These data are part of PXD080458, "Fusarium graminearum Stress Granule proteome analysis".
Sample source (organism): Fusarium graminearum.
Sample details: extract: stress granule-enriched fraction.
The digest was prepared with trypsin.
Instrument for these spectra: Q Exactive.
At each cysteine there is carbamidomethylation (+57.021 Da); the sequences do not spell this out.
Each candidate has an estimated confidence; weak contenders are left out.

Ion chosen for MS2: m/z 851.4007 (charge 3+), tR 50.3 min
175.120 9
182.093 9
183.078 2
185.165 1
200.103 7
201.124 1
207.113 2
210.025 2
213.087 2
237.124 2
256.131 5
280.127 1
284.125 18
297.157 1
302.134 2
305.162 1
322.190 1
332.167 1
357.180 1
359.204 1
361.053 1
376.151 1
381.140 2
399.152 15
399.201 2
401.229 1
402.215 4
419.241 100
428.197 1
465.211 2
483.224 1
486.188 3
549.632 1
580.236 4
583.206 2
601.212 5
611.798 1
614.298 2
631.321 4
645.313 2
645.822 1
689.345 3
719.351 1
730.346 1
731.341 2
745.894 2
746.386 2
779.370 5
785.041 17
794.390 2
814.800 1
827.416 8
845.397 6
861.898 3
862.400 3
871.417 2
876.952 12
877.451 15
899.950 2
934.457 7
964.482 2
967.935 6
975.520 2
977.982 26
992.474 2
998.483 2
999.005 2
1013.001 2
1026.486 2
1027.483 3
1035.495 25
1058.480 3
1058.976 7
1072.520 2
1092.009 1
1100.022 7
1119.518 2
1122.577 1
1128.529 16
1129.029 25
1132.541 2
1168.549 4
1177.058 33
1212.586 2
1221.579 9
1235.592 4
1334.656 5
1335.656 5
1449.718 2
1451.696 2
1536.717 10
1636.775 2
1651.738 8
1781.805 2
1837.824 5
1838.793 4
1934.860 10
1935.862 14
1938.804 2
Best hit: QAPGEN[Deamidated]SDVYLRPCAVYPDPFR (99%)
Theoretical neutral mass: 2551.1802 Da
Precursor mass error: +0.0 ppm
Share of listed intensity explained: 74%
Measured neutral mass: 2551.180 Da
Fragment assignments: y1 = 175.12; y2 = 322.19; y3 = 419.24; y5 = 631.32; y6 = 794.39; y8 = 964.48; y10 = 1221.58; y11(2+) = 689.35; y12(2+) = 745.89; y13(2+) = 827.42; y14(2+) = 876.95; y15(2+) = 934.46; y16(2+) = 977.98; y17(2+) = 1035.50; y18(2+) = 1100.02; y19(2+) = 1128.53; y20(2+) = 1177.06; y20(3+) = 785.04; y21(2+) = 1212.59; b2 = 200.10; b3 = 297.16; b5 = 483.22; y2-NH3 = 305.16; y3-H2O = 401.23; y3-NH3 = 402.22; y5-NH3 = 614.30; y17-H2O(2+) = 1026.49; y19-H2O(2+) = 1119.52; y20-NH3(2+) = 1168.55; b2-H2O = 182.09; b2-NH3 = 183.08; b3-NH3 = 280.13; b5-H2O = 465.21; b6-H2O = 580.24; b19-H2O(2+) = 1058.48; b19-NH3(2+) = 1058.98; prec-H2O(3+) = 845.40; internal-PD = 213.09; internal-PGE = 284.13; internal-SDV = 302.13; internal-YPD = 376.15; internal-PGEN[Deamidated] = 399.15; internal-PCAV = 428.20; internal-PGEN[Deamidated]S = 486.19; internal-PGEN[Deamidated]SD = 601.21; y14(2+) 13C = 877.45; y19(2+) 13C = 1129.03